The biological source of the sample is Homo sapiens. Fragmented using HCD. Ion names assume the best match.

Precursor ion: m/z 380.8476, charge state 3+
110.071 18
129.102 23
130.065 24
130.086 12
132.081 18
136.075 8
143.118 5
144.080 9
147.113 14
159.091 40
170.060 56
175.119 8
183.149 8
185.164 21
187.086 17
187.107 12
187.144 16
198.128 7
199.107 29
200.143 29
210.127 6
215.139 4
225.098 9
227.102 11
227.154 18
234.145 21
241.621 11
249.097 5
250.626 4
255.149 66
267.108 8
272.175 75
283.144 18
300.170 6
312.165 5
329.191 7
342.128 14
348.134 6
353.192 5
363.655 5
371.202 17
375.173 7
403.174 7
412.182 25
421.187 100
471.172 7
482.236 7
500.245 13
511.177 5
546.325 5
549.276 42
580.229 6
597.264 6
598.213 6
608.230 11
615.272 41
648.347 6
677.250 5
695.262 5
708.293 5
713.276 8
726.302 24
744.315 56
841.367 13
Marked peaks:
mz,ion
147.113,y1 +K
234.145,y2 +S
371.202,y3 +H
500.245,y4 +E
250.626,y4(2+)
615.272,y5 +D
744.315,y6 +E
841.367,y7 +P
421.187,y7(2+)
300.170,b2 +WL
129.102,y1-18
130.086,y1-17
353.192,y3-18
482.236,y4-18
241.621,y4-18(2+)
597.264,y5-18
726.302,y6-18
363.655,y6-18(2+)
412.182,y7-18(2+)
272.175,a2
375.173,precursor-17(3+)
199.107,int(PE-28)
225.098,int(HS)
227.102,int(PE)
249.097,int(EH-18)
267.108,int(EH)
342.128,int(PED)
471.172,int(PEDE)
511.177,int(EDEH)
608.230,int(PEDEH)
695.262,int(PEDEHS)
110.071,H immonium
159.091,W immonium
Proposed sequence: WLPEDEHSK, 99%
Formula: C51H73N13O17
Share of listed intensity explained: 58%
Source protein: Rap guanine nucleotide exchange factor 5 (RAPGEF5, Q92565)
Position in protein: 161-169
Order not shown by the fragments: W1-L2